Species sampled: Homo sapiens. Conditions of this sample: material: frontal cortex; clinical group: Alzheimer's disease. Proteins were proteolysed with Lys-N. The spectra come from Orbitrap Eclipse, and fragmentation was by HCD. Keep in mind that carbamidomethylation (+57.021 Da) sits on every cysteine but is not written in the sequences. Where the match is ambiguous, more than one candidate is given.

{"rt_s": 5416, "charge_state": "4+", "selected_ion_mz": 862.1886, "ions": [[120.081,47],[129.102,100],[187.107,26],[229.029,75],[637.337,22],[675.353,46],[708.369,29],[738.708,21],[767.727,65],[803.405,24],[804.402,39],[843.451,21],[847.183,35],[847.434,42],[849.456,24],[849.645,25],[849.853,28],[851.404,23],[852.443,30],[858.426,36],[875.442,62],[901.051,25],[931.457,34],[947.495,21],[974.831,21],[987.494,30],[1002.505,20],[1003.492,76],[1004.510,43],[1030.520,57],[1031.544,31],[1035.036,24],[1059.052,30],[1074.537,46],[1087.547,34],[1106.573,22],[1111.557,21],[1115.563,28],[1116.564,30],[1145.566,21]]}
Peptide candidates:
* KAQQEFAAGVFSNPAVRTAAANAAAGAAENAFRAP [0.90]
Modified residues: none | Mass error: -1.0 ppm | Backbone bonds with an ion: 13 of 34 | Protein: Secretory carrier-associated membrane protein 3 (SCAMP3, O14828) | Neutral mass: 3444.725 Da | Order not fixed by the main ion series: A2-A7, A8-G9, F11-A19, A20-N22, G26-A27, N30-R33, A34-P35
Assigned peaks:
  120.081 imm. F
  187.107 y2
  675.353 y6
  767.727 b23 3+
  803.405 b7
  804.402 y7
  858.426 y8-NH3
  875.442 y8
  931.457 b9
  987.494 b19 2+
  1003.492 y10
  1030.520 b10
  1074.537 y11
  1106.573 y34 3+
  1115.563 b22 2+
  1145.566 y12